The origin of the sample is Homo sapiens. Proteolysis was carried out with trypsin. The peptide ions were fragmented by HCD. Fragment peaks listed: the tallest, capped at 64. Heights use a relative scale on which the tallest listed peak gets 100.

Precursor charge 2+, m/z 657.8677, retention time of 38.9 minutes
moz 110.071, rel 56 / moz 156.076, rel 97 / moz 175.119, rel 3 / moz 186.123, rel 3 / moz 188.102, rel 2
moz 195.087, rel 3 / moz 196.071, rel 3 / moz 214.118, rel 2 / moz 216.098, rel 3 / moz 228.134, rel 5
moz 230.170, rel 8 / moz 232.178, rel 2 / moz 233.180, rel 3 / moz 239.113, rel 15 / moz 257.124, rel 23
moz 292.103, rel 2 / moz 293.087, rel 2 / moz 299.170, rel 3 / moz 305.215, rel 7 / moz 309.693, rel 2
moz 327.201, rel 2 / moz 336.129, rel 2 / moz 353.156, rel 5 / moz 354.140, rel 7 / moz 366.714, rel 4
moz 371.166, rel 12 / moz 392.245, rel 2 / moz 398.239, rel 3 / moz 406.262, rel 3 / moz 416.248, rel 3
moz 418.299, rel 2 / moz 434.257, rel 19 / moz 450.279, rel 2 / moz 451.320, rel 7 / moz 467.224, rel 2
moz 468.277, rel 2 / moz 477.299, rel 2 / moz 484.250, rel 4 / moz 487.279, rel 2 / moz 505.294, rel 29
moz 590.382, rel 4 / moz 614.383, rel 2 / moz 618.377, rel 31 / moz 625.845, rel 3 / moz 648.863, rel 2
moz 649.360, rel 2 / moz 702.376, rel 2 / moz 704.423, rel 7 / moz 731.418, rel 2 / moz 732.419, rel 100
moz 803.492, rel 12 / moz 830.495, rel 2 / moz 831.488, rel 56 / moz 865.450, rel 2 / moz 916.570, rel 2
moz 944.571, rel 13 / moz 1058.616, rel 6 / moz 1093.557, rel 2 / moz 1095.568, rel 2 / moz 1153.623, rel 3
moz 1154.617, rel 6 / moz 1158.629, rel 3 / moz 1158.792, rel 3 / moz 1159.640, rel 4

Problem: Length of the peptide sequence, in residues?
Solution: The peptide is 9 residues long.

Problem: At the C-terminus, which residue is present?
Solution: H, histidine.

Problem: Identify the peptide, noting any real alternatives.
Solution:
1. (tmtpro)-EALNVINTH (prob. 0.99)

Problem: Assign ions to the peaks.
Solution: 110.071 (imm H), 156.076 (y1), 186.123 (NV-CO internal), 188.102 (NT-CO internal), 214.118 (NV internal), 216.098 (NT internal), 228.134 (LN internal), 239.113 (y2-H2O), 257.124 (y2), 299.170 (ALN internal), 305.215 (tag ion), 327.201 (LNV internal), 353.156 (y3-H2O), 354.140 (y3-NH3), 371.166 (y3), 398.239 (ALNV internal), 406.262 (a1), 434.257 (b1), 467.224 (y4-NH3), 477.299 (a2), 484.250 (y4), 487.279 (b2-H2O), 505.294 (b2), 590.382 (a3), 618.377 (b3), 648.863 (parent-H2O++), 649.360 (parent-NH3++), 704.423 (a4), 732.419 (b4), 803.492 (a5), 831.488 (b5), 916.570 (a6), 944.571 (b6), 1058.616 (b7)

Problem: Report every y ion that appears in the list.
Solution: y1, y2, y3 and y4.

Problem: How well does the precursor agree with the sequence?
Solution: The calculated m/z equals 657.8705; accordingly, the error equals -4.2 ppm.

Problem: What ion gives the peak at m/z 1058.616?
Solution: The peak at m/z 1058.616 belongs to b7, i.e. the first 7 residues (EALNVIN), charge 1+.

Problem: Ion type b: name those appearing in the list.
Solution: b1, b2, b3, b4, b5, b6 and b7.